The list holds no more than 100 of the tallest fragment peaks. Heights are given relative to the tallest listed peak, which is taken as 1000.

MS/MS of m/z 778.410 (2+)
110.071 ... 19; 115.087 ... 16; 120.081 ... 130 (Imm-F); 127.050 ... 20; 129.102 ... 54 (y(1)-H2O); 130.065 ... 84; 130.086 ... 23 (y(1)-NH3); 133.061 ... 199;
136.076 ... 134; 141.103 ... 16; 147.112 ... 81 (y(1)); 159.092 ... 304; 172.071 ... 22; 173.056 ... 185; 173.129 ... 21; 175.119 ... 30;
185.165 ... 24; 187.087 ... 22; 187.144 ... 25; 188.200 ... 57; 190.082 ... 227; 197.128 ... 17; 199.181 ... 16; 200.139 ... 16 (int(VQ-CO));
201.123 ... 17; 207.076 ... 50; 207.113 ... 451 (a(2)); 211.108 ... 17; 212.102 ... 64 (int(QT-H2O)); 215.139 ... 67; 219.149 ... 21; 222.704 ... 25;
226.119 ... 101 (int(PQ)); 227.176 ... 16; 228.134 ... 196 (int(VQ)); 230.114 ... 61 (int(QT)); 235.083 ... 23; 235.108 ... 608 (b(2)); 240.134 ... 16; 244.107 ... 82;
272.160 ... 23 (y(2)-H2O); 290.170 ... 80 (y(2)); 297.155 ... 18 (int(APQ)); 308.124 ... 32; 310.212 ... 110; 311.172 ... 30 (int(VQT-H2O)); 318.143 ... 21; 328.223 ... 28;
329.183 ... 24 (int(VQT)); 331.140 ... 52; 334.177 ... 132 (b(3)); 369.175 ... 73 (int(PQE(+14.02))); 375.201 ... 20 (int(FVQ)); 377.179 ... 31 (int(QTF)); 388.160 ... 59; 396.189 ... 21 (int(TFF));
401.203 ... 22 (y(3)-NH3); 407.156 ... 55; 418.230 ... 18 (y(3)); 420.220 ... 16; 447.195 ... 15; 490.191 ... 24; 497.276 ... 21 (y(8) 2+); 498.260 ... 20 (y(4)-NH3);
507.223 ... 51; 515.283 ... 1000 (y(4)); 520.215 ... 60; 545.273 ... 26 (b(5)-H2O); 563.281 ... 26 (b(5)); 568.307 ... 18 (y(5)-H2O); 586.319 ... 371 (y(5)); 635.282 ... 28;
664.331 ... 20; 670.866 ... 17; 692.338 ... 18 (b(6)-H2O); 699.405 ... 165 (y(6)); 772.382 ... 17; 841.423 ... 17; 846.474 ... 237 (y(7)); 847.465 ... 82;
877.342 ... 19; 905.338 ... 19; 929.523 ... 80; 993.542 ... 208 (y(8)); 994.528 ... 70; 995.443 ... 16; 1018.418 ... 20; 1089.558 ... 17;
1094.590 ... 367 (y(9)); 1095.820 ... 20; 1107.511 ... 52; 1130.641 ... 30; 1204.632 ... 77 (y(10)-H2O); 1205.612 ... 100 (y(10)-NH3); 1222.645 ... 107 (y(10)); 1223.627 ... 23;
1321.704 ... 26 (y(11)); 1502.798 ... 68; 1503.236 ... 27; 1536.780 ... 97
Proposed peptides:
  SFVQTFFLAPQE(+14.02)K [probable]
Mods: methylation on E12 | Elemental formula: C75H110N16O20 | Monoisotopic mass: 1554.8082 Da | Matched intensity: 62% | Bonds covered: 11 of 12 | Order not shown by the fragments: S1-F2

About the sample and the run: Sample: Arabidopsis thaliana. Protein cleavage by trypsin. These spectra were measured on Q Exactive HF. These are deconvoluted peaks, so an ion of higher charge, the precursor included, can appear at its 1+ m/z.